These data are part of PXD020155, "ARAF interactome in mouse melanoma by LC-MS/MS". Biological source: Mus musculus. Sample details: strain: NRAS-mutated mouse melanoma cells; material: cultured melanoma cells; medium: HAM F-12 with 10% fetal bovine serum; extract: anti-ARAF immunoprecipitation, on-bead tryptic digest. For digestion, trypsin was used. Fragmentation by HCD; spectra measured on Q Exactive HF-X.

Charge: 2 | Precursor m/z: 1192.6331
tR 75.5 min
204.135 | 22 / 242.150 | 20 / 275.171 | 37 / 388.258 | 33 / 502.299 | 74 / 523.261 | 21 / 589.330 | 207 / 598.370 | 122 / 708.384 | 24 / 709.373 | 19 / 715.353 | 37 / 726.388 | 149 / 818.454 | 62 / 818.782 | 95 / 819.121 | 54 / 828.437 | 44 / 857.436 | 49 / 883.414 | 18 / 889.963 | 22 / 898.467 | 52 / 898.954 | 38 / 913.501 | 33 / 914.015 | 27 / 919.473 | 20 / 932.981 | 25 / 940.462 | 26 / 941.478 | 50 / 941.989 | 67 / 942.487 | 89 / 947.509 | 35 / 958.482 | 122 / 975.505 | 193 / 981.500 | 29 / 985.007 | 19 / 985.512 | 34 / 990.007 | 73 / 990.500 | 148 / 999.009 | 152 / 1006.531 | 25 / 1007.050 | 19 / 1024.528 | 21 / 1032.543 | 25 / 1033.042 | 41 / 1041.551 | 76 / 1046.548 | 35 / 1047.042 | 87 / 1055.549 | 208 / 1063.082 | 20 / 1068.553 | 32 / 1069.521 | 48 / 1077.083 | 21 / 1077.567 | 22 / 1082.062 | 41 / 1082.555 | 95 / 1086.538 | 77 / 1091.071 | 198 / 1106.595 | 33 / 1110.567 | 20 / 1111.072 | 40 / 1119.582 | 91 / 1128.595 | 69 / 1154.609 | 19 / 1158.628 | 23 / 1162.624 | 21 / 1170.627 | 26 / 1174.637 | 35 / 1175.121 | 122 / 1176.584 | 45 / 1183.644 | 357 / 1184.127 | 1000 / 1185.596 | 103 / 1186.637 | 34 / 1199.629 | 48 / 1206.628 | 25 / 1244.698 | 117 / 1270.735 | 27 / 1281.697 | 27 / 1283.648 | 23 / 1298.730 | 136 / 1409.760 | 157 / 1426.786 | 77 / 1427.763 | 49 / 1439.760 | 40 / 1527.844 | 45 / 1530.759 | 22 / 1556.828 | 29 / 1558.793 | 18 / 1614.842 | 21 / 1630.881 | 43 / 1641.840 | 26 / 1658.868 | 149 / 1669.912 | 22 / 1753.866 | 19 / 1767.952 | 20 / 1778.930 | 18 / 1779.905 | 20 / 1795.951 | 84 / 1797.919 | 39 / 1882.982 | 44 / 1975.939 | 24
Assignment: QMLGERLFPLIQTMHSNLAGK (0.99)
Chemical formula: C105H174N30O29S2
Calculated monoisotopic mass: 2383.2504 Da
Matched intensity: 75%
Backbone bonds with an ion: 18 of 20
Source protein: Polyadenylate-binding protein (Pabpc4, Q6PHQ9)
Location: 585-605
Neutral mass: 2383.252 Da
Order not fixed by the main ion series: G4-E5, P9-L10
Peaks accounted for: precursor-NH3++ at 1184.127; precursor-H2O++ at 1183.644; b18++ at 1055.549; y6 at 589.330; b19++ at 1091.071; b8 at 975.505; y13 at 1409.760; b17++ at 999.009; y7 at 726.388; b14 at 1658.868; b17-NH3++ at 990.500; b11 at 1298.730; y9 at 958.482; b19-NH3++ at 1082.555; b20++ at 1119.582; b16++ M+1 at 942.487; b18-NH3++ at 1047.042; b15 at 1795.951; y10 at 1086.538; b12 at 1426.786; y5 at 502.299; b17-H2O++ at 990.007; y20++ at 1128.595; b16++ at 941.989; b15++ at 898.467; y8 at 857.436; y10-NH3 at 1069.521; y11 at 1199.629; b13 at 1527.844; b7 at 828.437; b16 at 1882.982; a14 at 1630.881; b19-H2O++ at 1082.062; b20-NH3++ at 1111.072; b6 at 715.353; y3 at 275.171; a8 at 947.509; b18-H2O++ at 1046.548; y16++ at 913.501; y4 at 388.258; y14 at 1556.828; a11 at 1270.735; b11-NH3 at 1281.697; b14-NH3 at 1641.840; y9-H2O at 940.462; y18++ at 1006.531; b16-H2O++ at 932.981; y7-H2O at 708.384; b15-NH3++ at 889.963; y2 at 204.135; y15 at 1669.912; y19++ at 1063.082; a15 at 1767.952; int. IQ at 242.150; b20-H2O++ at 1110.567; y7-NH3 at 709.373; b15-NH3 at 1778.930